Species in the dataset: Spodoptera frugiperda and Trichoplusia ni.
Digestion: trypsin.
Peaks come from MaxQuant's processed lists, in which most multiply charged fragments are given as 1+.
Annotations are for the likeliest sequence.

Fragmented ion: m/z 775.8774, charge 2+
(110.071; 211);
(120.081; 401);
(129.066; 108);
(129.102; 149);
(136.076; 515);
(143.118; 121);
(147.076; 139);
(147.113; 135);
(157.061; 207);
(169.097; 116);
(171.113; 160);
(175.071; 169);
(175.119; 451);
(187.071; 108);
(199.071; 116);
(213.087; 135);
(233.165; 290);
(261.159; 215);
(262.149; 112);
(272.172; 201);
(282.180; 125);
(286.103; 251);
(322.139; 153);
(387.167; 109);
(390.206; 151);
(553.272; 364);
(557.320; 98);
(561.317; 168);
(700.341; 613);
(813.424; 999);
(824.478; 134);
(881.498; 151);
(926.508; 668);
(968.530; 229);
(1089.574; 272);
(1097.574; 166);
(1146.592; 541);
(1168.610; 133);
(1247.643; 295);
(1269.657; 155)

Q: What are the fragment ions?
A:
* 175.119 = y1
* 262.149 = y2
* 390.206 = y3
* 553.272 = y4
* 700.341 = y5
* 813.424 = y6
* 926.508 = y7
* 1089.574 = y8
* 1146.592 = y9
* 1247.643 = y10
* 175.071 = b2
* 157.061 = b2-H2O
* 286.103 = b3-H2O
* 147.076 = a2
* 233.165 = internal-LF-CO
* 261.159 = internal-LF
* 322.139 = internal-TGY
* 120.081 = F immonium
* 136.076 = Y immonium

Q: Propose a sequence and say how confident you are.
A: SSETGYILFYQSR
Est. probability: 99%
Other possibilities: -

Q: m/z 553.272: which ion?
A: The peak at m/z 553.272 is the ion y4, which here means the last 4 residues (YQSR), charge 1+.

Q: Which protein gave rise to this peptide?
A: ubiquitinyl hydrolase 1 (LOC118263434, A0A9R0EFV8, Spodoptera frugiperda), residues 365 to 377.

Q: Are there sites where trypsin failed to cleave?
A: None.

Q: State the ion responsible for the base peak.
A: mz=813.424; ion=y6; description=the last 6 residues (LFYQSR), charge 1+